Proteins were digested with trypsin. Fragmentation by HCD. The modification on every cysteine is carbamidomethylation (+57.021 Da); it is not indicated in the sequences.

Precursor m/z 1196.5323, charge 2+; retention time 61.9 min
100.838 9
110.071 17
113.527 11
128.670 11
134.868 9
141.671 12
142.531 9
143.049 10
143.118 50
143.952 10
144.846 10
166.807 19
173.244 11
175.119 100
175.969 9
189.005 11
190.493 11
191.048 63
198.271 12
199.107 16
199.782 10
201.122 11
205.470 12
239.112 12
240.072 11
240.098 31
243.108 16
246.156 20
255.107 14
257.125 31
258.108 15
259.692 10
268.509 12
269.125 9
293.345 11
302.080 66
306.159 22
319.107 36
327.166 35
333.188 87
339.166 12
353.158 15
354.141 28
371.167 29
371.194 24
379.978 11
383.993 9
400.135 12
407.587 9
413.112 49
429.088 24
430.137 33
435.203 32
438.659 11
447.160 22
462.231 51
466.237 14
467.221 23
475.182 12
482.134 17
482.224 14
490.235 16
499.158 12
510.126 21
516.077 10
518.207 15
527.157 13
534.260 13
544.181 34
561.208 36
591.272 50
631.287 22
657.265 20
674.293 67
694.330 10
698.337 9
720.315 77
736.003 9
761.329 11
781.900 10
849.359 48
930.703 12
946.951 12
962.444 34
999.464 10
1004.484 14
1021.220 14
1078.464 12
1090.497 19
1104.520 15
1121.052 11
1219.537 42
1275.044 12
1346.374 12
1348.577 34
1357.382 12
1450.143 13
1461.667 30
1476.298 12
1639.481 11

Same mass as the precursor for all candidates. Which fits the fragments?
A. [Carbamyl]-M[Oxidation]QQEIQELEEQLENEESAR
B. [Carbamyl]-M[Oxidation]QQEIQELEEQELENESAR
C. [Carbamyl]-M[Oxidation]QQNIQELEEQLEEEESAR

Option C. Matched b and y ions: 8 for A, 7 for B and 17 for C.

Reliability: confident, 99%
What each peak is: 175.119 y1, 191.048 b1, 240.098 int(QE-H2O), 243.108 int(QN), 246.156 y2, 255.107 b2-CH4SO, 257.125 int(QQ), 258.108 int(QE), 302.080 b2-NH3, 319.107 b2, 333.188 y3, 371.167 int(QQN), 371.194 int(IQE), 430.137 b3-NH3, 447.160 b3, 462.231 y4, 544.181 b4-NH3, 561.208 b4, 591.272 y5, 657.265 b5-NH3, 674.293 b5, 720.315 y6, 849.359 y7, 962.444 y8, 1090.497 y9, 1219.537 y10, 1348.577 y11, 1461.667 y12